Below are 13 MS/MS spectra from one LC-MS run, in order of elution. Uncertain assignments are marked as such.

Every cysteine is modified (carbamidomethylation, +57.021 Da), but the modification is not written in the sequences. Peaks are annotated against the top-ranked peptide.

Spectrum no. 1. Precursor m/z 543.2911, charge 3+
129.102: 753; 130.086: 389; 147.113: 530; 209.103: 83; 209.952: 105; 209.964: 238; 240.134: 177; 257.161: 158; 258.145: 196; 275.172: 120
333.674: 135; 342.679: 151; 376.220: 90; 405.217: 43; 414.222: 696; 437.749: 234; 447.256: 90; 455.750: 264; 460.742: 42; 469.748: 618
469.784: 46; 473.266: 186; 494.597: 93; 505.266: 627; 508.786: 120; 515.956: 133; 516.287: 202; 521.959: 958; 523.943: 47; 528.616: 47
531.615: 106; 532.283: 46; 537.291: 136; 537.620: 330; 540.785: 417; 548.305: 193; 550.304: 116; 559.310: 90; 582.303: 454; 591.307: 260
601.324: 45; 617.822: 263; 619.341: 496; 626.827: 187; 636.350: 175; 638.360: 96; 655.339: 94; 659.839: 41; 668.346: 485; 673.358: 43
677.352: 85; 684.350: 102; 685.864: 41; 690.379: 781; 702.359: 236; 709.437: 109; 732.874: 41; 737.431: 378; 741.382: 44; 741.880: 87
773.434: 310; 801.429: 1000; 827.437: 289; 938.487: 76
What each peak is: 129.102: y1-H2O, 130.086: y1-NH3, 147.113: y1, 209.103: HA internal, 257.161: y2-H2O, 258.145: y2-NH3, 275.172: y2, 342.679: b6-H2O^2, 376.220: y3, 405.217: y8-H2O^2, 414.222: y8^2, 447.256: y4, 460.742: b8-H2O^2, 469.748: b8^2, 505.266: b9^2, 521.959: prec-CH4SO^3, 537.291: prec-H2O^3, 537.620: prec-NH3^3, 540.785: b10^2, 548.305: y5, 582.303: b11-H2O^2, 591.307: b11^2, 617.822: b12-H2O^2, 619.341: y6, 626.827: b12^2, 638.360: b6-CH4SO, 668.346: b13-H2O^2, 673.358: y7-NH3, 677.352: b13^2, 684.350: b6-H2O, 685.864: y13-H2O^2, 690.379: y7, 702.359: b6, 732.874: b14-NH3^2, 737.431: b7-CH4SO, 741.382: b14^2, 773.434: a7, 801.429: b7, 827.437: y8, 938.487: b8
Candidate: (+26)-RGLM(ox)TTVHAATATQK
Confidence: weak

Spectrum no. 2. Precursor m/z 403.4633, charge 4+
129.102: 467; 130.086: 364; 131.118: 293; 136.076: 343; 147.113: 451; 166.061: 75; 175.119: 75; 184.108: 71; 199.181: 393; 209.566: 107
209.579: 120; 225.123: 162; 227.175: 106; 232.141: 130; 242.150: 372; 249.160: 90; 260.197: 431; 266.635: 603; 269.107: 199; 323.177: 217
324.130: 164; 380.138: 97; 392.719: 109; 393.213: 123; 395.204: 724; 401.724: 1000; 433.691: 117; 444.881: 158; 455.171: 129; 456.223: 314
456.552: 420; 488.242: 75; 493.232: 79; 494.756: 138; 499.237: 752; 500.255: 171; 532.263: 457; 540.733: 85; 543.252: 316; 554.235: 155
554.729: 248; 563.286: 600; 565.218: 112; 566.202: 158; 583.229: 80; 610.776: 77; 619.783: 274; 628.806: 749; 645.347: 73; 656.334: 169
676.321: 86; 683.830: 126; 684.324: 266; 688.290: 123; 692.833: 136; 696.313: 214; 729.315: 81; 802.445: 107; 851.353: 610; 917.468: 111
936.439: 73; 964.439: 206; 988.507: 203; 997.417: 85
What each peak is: 129.102: y1-H2O, 130.086: y1-NH3, 147.113: y1, 199.181: a2, 227.175: b2, 260.197: y2, 324.130: HAN(deam) internal, 392.719: y6-H2O^2, 393.213: y6-NH3^2, 401.724: y6^2, 455.171: MHAN(deam) internal, 494.756: y8^2, 543.252: QREE internal, 563.286: y9^2, 628.806: y10^2, 676.321: b11^2, 683.830: y11-H2O^2, 684.324: y11-NH3^2, 692.833: y11^2, 802.445: y6, 917.468: y7, 988.507: y8
Candidate: ILQMHAN(deam)QREEIK
Confidence: very strong

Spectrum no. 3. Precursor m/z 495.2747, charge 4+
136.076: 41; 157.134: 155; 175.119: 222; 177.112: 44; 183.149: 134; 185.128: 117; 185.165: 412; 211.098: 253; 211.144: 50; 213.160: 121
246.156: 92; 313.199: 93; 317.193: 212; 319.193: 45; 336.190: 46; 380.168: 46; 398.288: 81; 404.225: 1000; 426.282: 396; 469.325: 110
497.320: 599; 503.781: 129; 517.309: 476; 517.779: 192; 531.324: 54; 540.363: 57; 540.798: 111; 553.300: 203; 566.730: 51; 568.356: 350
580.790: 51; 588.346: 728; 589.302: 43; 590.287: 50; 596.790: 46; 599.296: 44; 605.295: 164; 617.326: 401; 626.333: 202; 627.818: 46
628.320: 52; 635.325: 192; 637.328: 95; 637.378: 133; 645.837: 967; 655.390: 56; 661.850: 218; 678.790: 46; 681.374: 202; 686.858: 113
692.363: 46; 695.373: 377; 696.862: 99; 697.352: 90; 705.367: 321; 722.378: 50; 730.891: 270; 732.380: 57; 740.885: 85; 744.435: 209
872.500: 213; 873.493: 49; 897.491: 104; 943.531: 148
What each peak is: 157.134: IA-CO internal, 175.119: y1, 185.128: IA internal, 185.165: VI-CO internal, 213.160: VI internal, 246.156: y2, 313.199: b3, 317.193: y3, 319.193: b7-H2O^2, 380.168: AGNH internal, 398.288: a4, 404.225: y4, 426.282: b4, 469.325: a5, 497.320: b5, 517.309: y5, 517.779: b11^2, 540.363: a6, 540.798: y11^2, 553.300: b12^2, 568.356: b6, 588.346: y6, 617.326: b13^2, 626.333: y13^2, 637.328: b14-NH3^2, 637.378: b7-H2O, 645.837: b14^2, 655.390: b7, 661.850: y14^2, 686.858: b15-NH3^2, 695.373: b15^2, 705.367: y15^2, 722.378: b16-NH3^2, 730.891: b16^2, 740.885: y16^2, 744.435: y8, 872.500: y9, 897.491: b10, 943.531: y10
Candidate: RGVIAASAGNHAQGVALSAAR at M+1
Confidence: very strong

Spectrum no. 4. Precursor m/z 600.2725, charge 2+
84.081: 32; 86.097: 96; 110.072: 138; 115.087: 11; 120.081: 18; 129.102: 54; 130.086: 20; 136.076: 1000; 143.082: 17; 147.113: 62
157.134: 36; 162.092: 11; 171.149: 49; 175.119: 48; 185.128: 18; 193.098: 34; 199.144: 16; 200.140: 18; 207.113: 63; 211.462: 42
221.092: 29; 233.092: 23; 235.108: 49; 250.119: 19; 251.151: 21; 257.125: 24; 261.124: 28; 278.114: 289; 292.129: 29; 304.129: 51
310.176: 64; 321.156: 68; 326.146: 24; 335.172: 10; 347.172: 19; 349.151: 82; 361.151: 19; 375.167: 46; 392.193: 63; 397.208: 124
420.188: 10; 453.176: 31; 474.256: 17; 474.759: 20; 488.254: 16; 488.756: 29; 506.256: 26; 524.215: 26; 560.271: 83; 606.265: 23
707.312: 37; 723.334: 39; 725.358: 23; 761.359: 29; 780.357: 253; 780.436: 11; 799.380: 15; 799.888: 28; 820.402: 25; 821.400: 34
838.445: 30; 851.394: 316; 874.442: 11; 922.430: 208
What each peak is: 84.081: immonium K-NH3, 115.087: AA-CO internal, 129.102: y1-H2O, 130.086: y1-NH3, 136.076: immonium Y, 143.082: AA internal, 147.113: y1, 193.098: GY-CO internal, 207.113: YA-CO internal, 221.092: GY internal, 235.108: YA internal, 250.119: a3, 278.114: b3, 292.129: GYA internal, 310.176: y2, 321.156: a4, 349.151: b4, 392.193: a5, 397.208: y3, 420.188: b5, 560.271: y4, 723.334: y5, 780.357: y6, 851.394: y7, 922.430: y8
Candidate: GGYAAGYYSYK
Confidence: very strong

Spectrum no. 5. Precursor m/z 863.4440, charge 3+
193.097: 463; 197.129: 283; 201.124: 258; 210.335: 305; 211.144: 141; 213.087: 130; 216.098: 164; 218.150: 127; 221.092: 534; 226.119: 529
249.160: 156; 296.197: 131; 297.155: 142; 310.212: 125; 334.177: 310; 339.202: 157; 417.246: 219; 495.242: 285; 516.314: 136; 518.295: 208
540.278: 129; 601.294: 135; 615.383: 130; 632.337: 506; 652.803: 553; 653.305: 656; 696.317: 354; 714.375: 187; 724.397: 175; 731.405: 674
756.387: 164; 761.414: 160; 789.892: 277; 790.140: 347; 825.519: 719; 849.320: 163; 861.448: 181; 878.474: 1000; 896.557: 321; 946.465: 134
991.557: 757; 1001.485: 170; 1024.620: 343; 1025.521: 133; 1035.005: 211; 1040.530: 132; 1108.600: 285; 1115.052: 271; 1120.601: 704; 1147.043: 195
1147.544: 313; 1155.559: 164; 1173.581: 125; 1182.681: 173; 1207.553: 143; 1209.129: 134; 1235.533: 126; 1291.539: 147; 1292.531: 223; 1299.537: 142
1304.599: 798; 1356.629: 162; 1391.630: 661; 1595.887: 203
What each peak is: 201.124: y2-NH3, 218.150: y2, 516.314: y5, 615.383: y6, 756.387: b7, 825.519: y8, 896.557: y9, 1024.620: y11, 1182.681: y13
Candidate: GAHMVFITAGM(ox)GGGTGTGAAPIVAQVAK at M+2
Confidence: weak
Could also be: GAHM(ox)VFITAGMGGGTGTGAAPIVAQVAK at M+2 [weak]
Positional isomers that this scan does not fully resolve.

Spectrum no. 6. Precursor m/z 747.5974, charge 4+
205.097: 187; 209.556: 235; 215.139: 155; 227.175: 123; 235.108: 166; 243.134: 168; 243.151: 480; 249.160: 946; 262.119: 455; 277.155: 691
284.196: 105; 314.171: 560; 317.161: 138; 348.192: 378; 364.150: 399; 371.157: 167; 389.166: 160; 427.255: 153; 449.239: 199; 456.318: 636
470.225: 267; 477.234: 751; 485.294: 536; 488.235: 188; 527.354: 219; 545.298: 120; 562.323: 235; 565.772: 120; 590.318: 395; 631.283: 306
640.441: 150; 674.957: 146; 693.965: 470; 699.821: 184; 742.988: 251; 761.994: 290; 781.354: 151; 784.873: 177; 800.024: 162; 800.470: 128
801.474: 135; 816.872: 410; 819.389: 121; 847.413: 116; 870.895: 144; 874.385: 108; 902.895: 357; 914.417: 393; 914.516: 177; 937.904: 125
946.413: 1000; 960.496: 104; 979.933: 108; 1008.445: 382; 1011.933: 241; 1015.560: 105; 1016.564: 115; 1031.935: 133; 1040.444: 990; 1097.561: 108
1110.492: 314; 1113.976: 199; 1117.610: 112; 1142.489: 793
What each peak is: 205.097: GF internal, 215.139: EL-CO internal, 227.175: LI internal, 235.108: YA internal, 243.134: EL internal, 243.151: y4^2, 249.160: a2, 262.119: GFG internal, 277.155: b2, 284.196: LIG internal, 314.171: AEL internal, 348.192: b3, 364.150: YAE internal, 427.255: AELI internal, 449.239: a4, 477.234: b4, 485.294: y4, 562.323: a5, 565.772: y10^2, 590.318: b5, 674.957: y18^3, 693.965: y19^3, 699.821: y12^2, 742.988: y20^3, 761.994: y21^3, 781.354: y13^2, 784.873: y14-CH4SO^2, 816.872: y14^2, 870.895: y16-CH4SO^2, 874.385: y15^2, 902.895: y16^2, 914.417: y17-CH4SO^2, 937.904: y17-NH3^2, 946.413: y17^2, 979.933: y18-CH4SO^2, 1008.445: y19-CH4SO^2, 1011.933: y18^2, 1031.935: y19-NH3^2, 1040.444: y19^2, 1110.492: y21-CH4SO^2, 1113.976: y20^2, 1142.489: y21^2
Candidate: IYAELIGFGMSGDAYHMTAPNM(ox)DGPRR at M+1
Confidence: moderate
Could also be: IYAELIGFGMSGDAYHM(ox)TAPNMDGPRR at M+1 [very weak]
Positional isomers that this scan does not fully resolve.

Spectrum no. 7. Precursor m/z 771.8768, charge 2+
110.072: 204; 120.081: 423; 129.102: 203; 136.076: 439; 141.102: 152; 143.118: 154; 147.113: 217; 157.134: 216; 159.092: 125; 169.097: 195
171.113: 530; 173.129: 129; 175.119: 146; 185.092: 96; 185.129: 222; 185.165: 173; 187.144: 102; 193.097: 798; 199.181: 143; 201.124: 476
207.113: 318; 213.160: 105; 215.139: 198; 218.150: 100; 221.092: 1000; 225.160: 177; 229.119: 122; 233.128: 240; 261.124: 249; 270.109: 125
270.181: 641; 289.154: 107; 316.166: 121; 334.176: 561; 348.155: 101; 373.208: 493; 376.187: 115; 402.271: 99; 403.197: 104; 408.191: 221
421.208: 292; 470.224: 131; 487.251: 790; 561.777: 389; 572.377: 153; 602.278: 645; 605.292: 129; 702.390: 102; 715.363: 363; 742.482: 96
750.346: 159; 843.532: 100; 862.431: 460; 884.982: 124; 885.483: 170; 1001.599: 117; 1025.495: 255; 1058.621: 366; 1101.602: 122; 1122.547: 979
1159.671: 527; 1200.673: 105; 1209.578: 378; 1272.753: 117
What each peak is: 120.081: immonium F, 129.102: y1-H2O, 136.076: immonium Y, 147.113: y1, 173.129: LS-CO internal, 185.092: SP internal, 193.097: a2, 201.124: LS internal, 221.092: b2, 229.119: IN(deam) internal, 233.128: PY-CO internal, 261.124: PY internal, 316.166: b3-H2O, 334.176: b3, 348.155: SPY internal, 373.208: y3, 376.187: FIN(deam) internal, 403.197: b4-H2O, 408.191: PYF internal, 421.208: b4, 470.224: y4-NH3, 487.251: y4, 561.777: y9^2, 602.278: y5, 605.292: y10^2, 715.363: y6, 750.346: PYFIN(deam)N internal, 862.431: y7, 1025.495: y8, 1122.547: y9, 1209.578: y10
Candidate: GYLSPYFIN(deam)NPEK
Confidence: very strong

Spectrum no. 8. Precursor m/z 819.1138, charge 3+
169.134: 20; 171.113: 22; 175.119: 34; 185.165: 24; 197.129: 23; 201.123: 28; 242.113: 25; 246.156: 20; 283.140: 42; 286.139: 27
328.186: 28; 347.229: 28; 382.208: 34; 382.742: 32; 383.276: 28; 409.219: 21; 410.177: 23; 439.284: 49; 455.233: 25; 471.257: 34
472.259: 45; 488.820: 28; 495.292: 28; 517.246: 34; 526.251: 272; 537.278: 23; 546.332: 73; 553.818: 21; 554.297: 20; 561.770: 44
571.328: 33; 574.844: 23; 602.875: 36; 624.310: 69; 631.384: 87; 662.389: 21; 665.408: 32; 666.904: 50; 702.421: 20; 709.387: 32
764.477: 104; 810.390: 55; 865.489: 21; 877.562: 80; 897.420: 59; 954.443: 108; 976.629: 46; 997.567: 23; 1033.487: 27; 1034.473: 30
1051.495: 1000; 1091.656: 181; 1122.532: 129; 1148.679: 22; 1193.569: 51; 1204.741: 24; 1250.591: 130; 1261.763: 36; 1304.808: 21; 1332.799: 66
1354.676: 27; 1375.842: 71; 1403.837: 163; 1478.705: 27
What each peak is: 171.113: LG internal, 175.119: y1, 242.113: PGS internal, 246.156: y2, 283.140: PGQ internal, 286.139: DLG internal, 328.186: IVD internal, 382.208: PGQV internal, 382.742: b7^2, 383.276: b3, 409.219: y3, 439.284: b8^2, 488.820: b9^2, 495.292: PGQVI internal, 517.246: y9-H2O^2, 526.251: y9^2, 537.278: y4, 546.332: b10^2, 561.770: y10^2, 602.875: b11^2, 624.310: y5, 631.384: b12^2, 665.408: b6, 666.904: b13^2, 702.421: b14^2, 764.477: b7, 810.390: y6, 877.562: b8, 897.420: y7, 954.443: y8, 976.629: b9, 1033.487: y9-H2O, 1034.473: y9-NH3, 1051.495: y9, 1091.656: b10, 1122.532: y10, 1193.569: y11, 1204.741: b11, 1250.591: y12, 1261.763: b12, 1304.808: a13, 1332.799: b13, 1375.842: a14, 1403.837: b14, 1478.705: y14
Candidate: LIRPGQVIVDLGAAPGSWSQYAR at M+1
Confidence: very strong

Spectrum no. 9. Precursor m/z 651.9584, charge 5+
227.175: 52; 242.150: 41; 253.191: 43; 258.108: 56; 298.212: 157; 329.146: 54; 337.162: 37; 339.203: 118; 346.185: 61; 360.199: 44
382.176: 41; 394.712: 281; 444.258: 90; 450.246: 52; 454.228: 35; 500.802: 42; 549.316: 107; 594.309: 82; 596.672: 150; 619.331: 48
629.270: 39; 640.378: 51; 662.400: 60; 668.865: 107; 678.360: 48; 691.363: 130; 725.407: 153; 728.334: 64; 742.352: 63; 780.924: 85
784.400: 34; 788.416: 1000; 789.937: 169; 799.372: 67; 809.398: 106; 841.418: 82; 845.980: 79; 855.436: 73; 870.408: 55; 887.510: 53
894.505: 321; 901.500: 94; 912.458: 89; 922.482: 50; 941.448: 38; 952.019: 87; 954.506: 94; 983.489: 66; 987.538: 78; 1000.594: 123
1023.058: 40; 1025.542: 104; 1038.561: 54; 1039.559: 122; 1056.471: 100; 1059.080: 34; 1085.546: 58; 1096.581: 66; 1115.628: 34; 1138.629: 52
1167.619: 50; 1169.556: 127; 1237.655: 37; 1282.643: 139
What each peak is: 227.175: LL internal, 242.150: LQ internal, 258.108: AAD internal, 298.212: b3, 329.146: AAAD internal, 337.162: AQH internal, 339.203: PLQ internal, 346.185: y7^2, 360.199: y4, 394.712: y8^2, 450.246: AQHL internal, 454.228: DPLQ internal, 594.309: y6, 596.672: y17^3, 619.331: y12^2, 668.865: y13^2, 691.363: y7, 725.407: y14^2, 780.924: y15-NH3^2, 788.416: y8, 845.980: y16^2, 894.505: y17^2, 901.500: y9, 952.019: y18^2, 987.538: y19^2, 1023.058: y20^2, 1038.561: y10, 1039.559: b10, 1138.629: b11, 1237.655: y12
Candidate: ALLLDSFHAAVAAADPLQIVAQHLPPPHAGGR at M+2
Confidence: very strong

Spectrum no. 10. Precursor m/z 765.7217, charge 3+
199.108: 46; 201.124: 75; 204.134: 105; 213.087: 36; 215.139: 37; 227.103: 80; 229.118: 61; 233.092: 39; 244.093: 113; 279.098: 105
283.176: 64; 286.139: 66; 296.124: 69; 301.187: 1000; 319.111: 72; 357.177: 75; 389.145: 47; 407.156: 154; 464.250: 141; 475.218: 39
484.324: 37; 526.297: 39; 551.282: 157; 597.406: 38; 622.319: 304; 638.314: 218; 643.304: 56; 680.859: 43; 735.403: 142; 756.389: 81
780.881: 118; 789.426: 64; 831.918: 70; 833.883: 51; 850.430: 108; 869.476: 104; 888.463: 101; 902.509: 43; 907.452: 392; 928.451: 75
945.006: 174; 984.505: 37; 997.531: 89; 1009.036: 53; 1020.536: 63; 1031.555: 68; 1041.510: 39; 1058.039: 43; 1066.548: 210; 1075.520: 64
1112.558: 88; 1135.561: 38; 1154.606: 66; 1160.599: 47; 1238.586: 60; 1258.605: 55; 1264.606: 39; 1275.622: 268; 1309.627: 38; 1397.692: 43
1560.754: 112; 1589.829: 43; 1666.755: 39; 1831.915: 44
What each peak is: 201.124: DL-CO internal, 204.134: y2, 229.118: DL internal, 244.093: N(deam)Q internal, 279.098: b2, 283.176: y3-H2O, 286.139: DLG internal, 301.187: y3, 357.177: N(deam)QL internal, 389.145: b3-H2O, 407.156: b3, 464.250: y4, 551.282: y5, 622.319: y6, 638.314: b10^2, 735.403: y7, 780.881: b13^2, 789.426: b6, 831.918: y15^2, 850.430: y8, 888.463: y16^2, 902.509: b7, 907.452: y9, 945.006: y17^2, 1009.036: y18^2, 1020.536: y10, 1031.555: b8, 1058.039: y19-NH3^2, 1066.548: y19^2, 1135.561: y11, 1160.599: b9, 1258.605: b10-NH3, 1264.606: y12, 1275.622: b10, 1560.754: b13, 1831.915: b16
Candidate: YN(deam)QLLRIEEDLGDIASYPGK
Confidence: very strong

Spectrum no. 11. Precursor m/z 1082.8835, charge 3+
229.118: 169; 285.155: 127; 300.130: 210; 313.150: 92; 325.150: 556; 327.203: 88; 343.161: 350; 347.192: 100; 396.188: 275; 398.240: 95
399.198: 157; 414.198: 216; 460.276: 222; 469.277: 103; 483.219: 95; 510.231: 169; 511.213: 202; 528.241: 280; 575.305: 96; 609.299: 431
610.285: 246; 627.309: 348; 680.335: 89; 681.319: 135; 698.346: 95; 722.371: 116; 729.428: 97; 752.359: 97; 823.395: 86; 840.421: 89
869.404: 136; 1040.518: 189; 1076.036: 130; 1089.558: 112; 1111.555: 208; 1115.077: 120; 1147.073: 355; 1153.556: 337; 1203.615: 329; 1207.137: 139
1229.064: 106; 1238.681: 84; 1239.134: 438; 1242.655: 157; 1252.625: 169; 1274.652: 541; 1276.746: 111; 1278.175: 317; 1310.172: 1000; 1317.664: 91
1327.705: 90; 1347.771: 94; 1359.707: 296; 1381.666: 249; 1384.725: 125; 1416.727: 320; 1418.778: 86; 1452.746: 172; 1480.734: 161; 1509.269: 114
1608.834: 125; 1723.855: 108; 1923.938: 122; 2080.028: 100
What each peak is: 229.118: b2, 285.155: VNA internal, 300.130: NAN internal, 325.150: b3-H2O, 327.203: AAAL internal, 343.161: b3, 347.192: y3, 396.188: b4-H2O, 399.198: VNAN internal, 414.198: b4, 460.276: y4, 510.231: b5-H2O, 511.213: b5-NH3, 528.241: b5, 575.305: y5, 609.299: b6-H2O, 610.285: b6-NH3, 627.309: b6, 680.335: b7-H2O, 681.319: b7-NH3, 698.346: b7, 722.371: y6, 752.359: b8-NH3, 823.395: b9-NH3, 840.421: b9, 869.404: y7, 1040.518: y19^2, 1076.036: y20^2, 1089.558: y10-CH4SO, 1111.555: y21^2, 1115.077: y22-CH4SO^2, 1147.073: y22^2, 1153.556: y10, 1203.615: y23^2, 1207.137: y24-CH4SO^2, 1239.134: y24^2, 1242.655: y25-CH4SO^2, 1252.625: y11, 1274.652: y25^2, 1278.175: y26-CH4SO^2, 1310.172: y26^2, 1317.664: y12-CH4SO, 1327.705: y27-CH4SO^2, 1359.707: y27^2, 1381.666: y12, 1384.725: y28-CH4SO^2, 1416.727: y28^2, 1480.734: y13, 1509.269: y30^2, 1608.834: y14, 1723.855: y15, 1923.938: y17, 2080.028: y19
Candidate: EVNANVAAALAAAGVEADKVEVGNIM(ox)FDLEAK at M+1
Confidence: very strong

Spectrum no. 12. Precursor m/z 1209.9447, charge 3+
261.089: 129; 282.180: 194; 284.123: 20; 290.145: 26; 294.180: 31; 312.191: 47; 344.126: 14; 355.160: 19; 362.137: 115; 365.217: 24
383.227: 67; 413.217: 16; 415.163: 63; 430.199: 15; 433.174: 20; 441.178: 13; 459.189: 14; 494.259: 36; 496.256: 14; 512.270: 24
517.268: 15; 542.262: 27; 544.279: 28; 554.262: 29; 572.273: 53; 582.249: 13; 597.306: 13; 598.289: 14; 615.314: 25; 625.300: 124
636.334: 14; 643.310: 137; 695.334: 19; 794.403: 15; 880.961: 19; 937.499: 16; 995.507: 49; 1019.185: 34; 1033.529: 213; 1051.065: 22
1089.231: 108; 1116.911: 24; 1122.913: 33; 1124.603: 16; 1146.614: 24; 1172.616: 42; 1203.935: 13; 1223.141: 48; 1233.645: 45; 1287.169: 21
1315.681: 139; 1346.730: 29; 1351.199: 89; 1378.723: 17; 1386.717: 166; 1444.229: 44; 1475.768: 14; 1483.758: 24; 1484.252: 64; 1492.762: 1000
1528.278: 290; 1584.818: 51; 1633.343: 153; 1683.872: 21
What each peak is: 261.089: b2, 282.180: PIA internal, 284.123: APD internal, 290.145: y2, 294.180: TPI-H2O internal, 312.191: TPI internal, 344.126: b3-H2O, 355.160: APDA internal, 362.137: b3, 383.227: TPIA internal, 441.178: b4-H2O, 459.189: b4, 494.259: PIAPD internal, 517.268: y9^2, 544.279: a5, 554.262: b5-H2O, 572.273: b5, 582.249: y4, 615.314: a6, 625.300: b6-H2O, 643.310: b6, 695.334: y5, 794.403: y6, 880.961: y15^2, 937.499: y16^2, 1033.529: y9, 1051.065: y18^2, 1089.231: y30^3, 1122.913: y31^3, 1146.614: y10, 1172.616: y20^2, 1203.935: prec-NH3^3, 1223.141: y21^2, 1233.645: y11, 1287.169: y22^2, 1315.681: y23^2, 1346.730: y12, 1351.199: y24^2, 1386.717: y25^2, 1444.229: y26^2, 1475.768: y13, 1483.758: y27-H2O^2, 1484.252: y27-NH3^2, 1492.762: y27^2, 1528.278: y28^2, 1584.818: y29^2, 1633.343: y30^2, 1683.872: y31^2
Candidate: METPIAPDAAGQTGWNLLREELSLPAAVLYEDR at M+1
Confidence: very strong

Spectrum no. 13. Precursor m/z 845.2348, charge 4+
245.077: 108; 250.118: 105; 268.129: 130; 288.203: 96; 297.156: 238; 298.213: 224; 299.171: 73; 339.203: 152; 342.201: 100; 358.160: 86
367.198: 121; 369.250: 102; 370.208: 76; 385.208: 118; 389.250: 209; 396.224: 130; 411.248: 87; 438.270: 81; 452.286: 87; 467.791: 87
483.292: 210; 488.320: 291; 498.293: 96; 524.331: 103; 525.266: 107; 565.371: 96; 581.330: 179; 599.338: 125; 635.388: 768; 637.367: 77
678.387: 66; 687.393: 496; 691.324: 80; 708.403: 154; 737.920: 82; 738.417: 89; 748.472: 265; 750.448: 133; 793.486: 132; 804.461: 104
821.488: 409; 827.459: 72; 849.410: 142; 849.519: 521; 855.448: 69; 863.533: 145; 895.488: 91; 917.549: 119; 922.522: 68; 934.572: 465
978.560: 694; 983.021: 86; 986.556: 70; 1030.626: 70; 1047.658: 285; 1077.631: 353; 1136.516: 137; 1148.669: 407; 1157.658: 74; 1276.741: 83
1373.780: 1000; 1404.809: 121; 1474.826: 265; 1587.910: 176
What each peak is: 245.077: DE internal, 288.203: y2, 297.156: PQA internal, 298.213: b3, 299.171: LAN internal, 339.203: PQL internal, 342.201: ILD internal, 358.160: LDE internal, 369.250: b4, 385.208: PTSV internal, 389.250: y3, 396.224: LANP internal, 452.286: PQLL internal, 483.292: b5, 488.320: y4, 498.293: PTSVL internal, 525.266: PQAVE internal, 565.371: PQLLI internal, 599.338: PTSVLT internal, 635.388: y5, 678.387: y12-H2O^2, 687.393: y12^2, 708.403: b7, 737.920: y13^2, 738.417: y13^2+i, 748.472: y6, 804.461: b8-NH3, 821.488: b8, 849.519: y7, 917.549: b9-NH3, 934.572: b9, 978.560: y8, 986.556: y18^2, 1030.626: b10-NH3, 1047.658: b10, 1077.631: y9, 1148.669: y10, 1373.780: y12, 1404.809: b13, 1474.826: y13, 1587.910: y14
Candidate: ALLANPQLLILDEPTSVLTPQAVETLFVTLR at M+2
Confidence: very strong

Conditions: The analysed material came from Cupriavidus necator H16. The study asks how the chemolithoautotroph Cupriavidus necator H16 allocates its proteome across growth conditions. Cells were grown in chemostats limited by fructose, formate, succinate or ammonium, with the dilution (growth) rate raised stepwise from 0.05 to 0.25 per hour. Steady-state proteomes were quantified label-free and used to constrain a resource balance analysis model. Conditions of this sample: strain: H16 (DSM 428); genome: GCA_000009285.2; material: whole cells; setting: chemostat steady state; medium: minimal medium, ammonium limitation (fructose carbon source); dilution rate: 0.20 per hour. Protease: trypsin. Spectra were acquired by HCD fragmentation; the instrument was Q Exactive HF.